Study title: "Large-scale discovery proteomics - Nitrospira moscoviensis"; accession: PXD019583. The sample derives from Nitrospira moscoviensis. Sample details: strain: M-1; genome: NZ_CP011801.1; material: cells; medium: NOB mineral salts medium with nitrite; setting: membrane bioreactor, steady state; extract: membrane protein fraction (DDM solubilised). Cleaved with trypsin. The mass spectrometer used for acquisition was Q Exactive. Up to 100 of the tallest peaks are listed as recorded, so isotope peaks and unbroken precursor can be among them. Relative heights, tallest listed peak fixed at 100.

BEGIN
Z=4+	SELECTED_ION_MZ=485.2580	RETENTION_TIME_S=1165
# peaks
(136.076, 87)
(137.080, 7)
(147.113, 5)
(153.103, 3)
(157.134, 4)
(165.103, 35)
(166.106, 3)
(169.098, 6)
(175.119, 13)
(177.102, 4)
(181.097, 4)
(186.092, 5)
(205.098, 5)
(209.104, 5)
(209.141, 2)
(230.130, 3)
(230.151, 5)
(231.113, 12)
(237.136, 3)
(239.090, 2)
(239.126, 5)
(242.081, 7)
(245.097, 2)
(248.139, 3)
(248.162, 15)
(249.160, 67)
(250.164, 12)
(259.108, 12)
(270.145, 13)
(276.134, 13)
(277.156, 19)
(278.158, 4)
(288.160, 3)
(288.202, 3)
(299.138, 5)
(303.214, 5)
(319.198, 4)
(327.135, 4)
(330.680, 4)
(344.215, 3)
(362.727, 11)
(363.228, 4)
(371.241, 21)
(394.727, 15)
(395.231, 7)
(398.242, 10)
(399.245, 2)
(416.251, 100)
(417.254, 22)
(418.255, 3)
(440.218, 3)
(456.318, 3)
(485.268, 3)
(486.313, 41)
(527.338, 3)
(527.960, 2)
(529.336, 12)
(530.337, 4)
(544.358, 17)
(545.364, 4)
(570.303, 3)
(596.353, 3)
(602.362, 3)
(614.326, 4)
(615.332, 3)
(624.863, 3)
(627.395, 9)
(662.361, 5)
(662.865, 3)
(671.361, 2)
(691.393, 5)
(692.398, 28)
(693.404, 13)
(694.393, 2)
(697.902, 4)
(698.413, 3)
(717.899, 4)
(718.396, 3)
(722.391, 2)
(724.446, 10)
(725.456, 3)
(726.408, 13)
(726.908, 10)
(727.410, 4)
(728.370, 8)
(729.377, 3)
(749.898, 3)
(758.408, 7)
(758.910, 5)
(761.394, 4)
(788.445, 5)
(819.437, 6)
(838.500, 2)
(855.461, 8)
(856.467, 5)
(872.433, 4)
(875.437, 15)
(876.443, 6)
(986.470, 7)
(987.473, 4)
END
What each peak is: 147.113: y1 | 248.139: a2 | 259.108: b2-NH3 | 276.134: b2 | 303.214: y2 | 362.727: y6-CH4SO(2+) | 363.228: y6-CH4SO(2+) M+1 | 394.727: y6(2+) | 395.231: y6(2+) M+1 | 544.358: y4 | 545.364: y4 M+1 | 627.395: y5-CH4SO | 691.393: y5 | 724.446: y6-CH4SO | 725.456: y6-CH4SO M+1 | 726.408: y13-CH4SO(2+) | 726.908: y13-CH4SO(2+) M+1 | 727.410: y13-CH4SO(2+) M+2 | 749.898: y13-NH3(2+) | 758.408: y13(2+) | 758.910: y13(2+) M+1 | 788.445: y6
Hits:
1) FQFGTGRLENPM[Oxidation]QIRK 0.90
Modifications: oxidation on M12
Error: +4.5 ppm
Explained intensity: 18%
Bond coverage: 7 of 15
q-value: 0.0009
Observed mass: 1937.003 Da
Residues the ladder does not order: F1-Q2, G4-N10, Q13-I14